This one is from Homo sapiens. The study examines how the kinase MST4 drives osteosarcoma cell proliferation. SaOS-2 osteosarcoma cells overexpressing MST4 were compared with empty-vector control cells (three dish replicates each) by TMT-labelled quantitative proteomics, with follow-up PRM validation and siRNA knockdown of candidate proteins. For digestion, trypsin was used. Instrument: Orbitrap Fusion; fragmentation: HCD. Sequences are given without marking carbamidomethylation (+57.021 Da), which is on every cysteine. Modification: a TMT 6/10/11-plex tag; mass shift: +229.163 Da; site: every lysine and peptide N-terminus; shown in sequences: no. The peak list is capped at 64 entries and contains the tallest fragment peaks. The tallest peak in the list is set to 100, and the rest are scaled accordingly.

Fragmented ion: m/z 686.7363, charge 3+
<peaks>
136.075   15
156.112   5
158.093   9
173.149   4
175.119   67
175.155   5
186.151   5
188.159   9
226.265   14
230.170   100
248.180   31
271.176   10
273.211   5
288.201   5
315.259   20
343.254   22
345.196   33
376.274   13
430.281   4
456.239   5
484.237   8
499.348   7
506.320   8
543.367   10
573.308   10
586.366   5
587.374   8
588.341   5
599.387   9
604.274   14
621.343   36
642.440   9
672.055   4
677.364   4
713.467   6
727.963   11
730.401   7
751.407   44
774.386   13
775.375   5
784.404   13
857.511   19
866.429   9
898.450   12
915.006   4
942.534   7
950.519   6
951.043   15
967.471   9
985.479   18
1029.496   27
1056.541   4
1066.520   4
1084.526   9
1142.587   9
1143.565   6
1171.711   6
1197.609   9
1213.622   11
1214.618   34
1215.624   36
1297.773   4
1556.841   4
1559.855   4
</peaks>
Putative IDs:
* N[Deamidated]GSDLGISQKPITIR, very high
PTMs: deamidation on N1 | Molecular formula: C84[13C]8H158N22[15N]2O28 | Calculated mass: 2057.1886 Da | Precursor mass error: -0.8 ppm | Bonds covered: 8 of 14 | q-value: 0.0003 | From protein: Reticulon-3 (RTN3, O95197) | Location: 799-813 | Taxon: Homo sapiens | Measured neutral mass: 2057.187 Da | Order not fixed by the main ion series: G2-D4, L5-G6, S8-K10, I12-T13
Identified fragments: 158.09: y1-NH3, 175.12: y1, 230.17: intact tag, 271.18: y2-NH3, 288.20: y2, 345.20: b1, 586.37: y8++, 599.39: y5, 604.27: b4, 727.96: y11++, 730.40: b10++, 774.39: b6, 857.51: y14++, 942.53: b14++, 1084.53: b9-H2O, 1171.71: y8, 1556.84: b11